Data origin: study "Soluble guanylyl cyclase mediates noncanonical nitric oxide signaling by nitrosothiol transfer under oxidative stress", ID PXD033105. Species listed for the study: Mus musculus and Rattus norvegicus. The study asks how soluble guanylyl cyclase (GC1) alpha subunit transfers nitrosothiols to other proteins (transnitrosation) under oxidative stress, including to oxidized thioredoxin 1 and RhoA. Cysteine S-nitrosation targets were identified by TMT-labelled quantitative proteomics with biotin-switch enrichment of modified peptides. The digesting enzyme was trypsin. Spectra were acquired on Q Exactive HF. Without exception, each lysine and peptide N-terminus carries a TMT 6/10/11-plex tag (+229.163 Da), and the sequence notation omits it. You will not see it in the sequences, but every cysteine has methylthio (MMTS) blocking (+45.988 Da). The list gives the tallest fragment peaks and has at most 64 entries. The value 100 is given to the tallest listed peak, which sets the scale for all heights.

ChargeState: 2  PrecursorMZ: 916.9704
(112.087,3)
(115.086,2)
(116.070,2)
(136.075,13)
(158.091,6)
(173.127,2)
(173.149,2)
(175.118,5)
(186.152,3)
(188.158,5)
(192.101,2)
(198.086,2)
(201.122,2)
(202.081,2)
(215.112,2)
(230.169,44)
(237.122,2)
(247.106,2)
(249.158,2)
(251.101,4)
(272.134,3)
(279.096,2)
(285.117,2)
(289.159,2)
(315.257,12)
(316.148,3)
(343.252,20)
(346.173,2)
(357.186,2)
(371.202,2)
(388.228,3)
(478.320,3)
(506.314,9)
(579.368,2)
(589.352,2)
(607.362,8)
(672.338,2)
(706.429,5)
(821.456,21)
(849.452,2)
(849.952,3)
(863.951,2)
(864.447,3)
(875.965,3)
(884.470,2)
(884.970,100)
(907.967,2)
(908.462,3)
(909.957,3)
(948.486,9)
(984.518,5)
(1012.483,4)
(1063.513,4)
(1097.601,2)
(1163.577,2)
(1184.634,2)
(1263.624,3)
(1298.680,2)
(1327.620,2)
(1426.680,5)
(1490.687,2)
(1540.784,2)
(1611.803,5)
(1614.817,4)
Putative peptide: LYTVDYLSNM[Oxidation]VGGR
Assignment confidence: 0.99
Mods: oxidation on M10
Formula: C78[13C]4H130N19[15N]O25S
Precursor mass error: -4.3 ppm
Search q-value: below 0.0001
Matched peaks: 112.087 = immonium R-NH3 | 136.075 = immonium Y | 158.091 = y1-NH3 | 175.118 = y1 | 215.112 = y2-NH3 | 230.169 = tag ion | 272.134 = y3-NH3 | 289.159 = y3 | 315.257 = a1 | 316.148 = int TVD | 343.252 = b1 | 371.202 = y4-NH3 | 388.228 = y4 | 478.320 = a2 | 506.314 = b2 | 579.368 = a3 | 589.352 = b3-H2O | 607.362 = b3 | 672.338 = y7-CH4SO | 706.429 = b4 | 821.456 = b5 | 884.970 = parent-CH4SO^2+ | 907.967 = parent-H2O^2+ | 908.462 = parent-NH3^2+ | 948.486 = y9-CH4SO | 984.518 = b6 | 1012.483 = y9 | 1063.513 = y10-CH4SO | 1097.601 = b7 | 1184.634 = b8 | 1263.624 = y12-CH4SO | 1298.680 = b9 | 1327.620 = y12 | 1426.680 = y13-CH4SO | 1490.687 = y13